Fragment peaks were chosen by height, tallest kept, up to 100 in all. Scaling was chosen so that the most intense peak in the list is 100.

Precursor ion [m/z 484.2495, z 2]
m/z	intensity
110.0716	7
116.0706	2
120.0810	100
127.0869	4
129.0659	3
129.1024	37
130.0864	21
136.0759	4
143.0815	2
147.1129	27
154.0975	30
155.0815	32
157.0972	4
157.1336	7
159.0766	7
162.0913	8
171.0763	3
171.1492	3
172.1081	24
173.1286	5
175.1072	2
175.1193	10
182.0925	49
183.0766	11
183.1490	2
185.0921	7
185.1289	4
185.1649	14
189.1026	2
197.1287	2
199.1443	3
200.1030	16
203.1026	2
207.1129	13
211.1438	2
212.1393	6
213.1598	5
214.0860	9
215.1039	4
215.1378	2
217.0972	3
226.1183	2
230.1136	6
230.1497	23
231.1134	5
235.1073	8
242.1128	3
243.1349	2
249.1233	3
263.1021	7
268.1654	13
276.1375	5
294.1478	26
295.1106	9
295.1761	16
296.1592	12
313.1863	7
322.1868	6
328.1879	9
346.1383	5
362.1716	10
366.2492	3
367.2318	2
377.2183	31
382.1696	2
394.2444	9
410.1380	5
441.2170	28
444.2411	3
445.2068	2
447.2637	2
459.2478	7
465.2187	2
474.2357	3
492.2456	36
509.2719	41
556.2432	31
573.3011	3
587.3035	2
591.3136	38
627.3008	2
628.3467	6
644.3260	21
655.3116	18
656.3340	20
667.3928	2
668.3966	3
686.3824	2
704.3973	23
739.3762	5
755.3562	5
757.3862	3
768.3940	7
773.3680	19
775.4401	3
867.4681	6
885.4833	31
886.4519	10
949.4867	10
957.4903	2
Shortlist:
#1 QAIVDFM[+15.9949]K	confident
Modified residues: oxidation on M7
Molecular formula: C43H70N10O13S
Mass error: -0.0 ppm
Intensity explained: 66%
Bonds covered: 6 of 7
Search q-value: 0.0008
Peak assignments: 120.0810 imm F, 182.0925 b2-H2O+, 509.2719 b5-H2O+, 591.3136 y5-CH4SO+, 129.1024 y1-H2O+, 492.2456 y4-CH4SO+, 556.2432 y4+, 377.2183 y3-CH4SO+, 441.2170 y3+, 147.1129 y1+, 294.1478 y2+, 172.1081 a2+, 230.1497 y2-CH4SO+, 704.3973 y6-CH4SO+, 130.0864 y1-NH3+, 656.3340 b6-H2O+, 655.3116 y5+, 295.1761 b3-H2O+, 200.1030 b2+, 185.1649 IV-CO internal, 296.1592 b3-NH3+, 183.0766 b2-NH3+, 362.1716 VDF internal, 394.2444 b4-H2O+, 328.1879 IVD internal, 295.1106 FM[+15.9949] internal, 235.1073 DF-CO internal, 157.1336 AI-CO internal, 768.3940 y6+, 313.1863 b3+, 263.1021 DF internal, 276.1375 y2-H2O+, 410.1380 DFM[+15.9949] internal, 213.1598 IV internal, 185.1289 AI internal, 215.1039 VD internal, 757.3862 b7-CH4SO+

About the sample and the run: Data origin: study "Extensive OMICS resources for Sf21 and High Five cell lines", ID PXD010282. Species listed for the study: Spodoptera frugiperda and Trichoplusia ni. The sample: strain: Sf21; material: cells; extract: tryptic peptides, high pH reversed-phase prefractionated; method: MaxQuant Andromeda peak list, HCD FTMS. Proteins were proteolysed with trypsin. Fragments with a clear isotope pattern were recalculated as singly charged ions.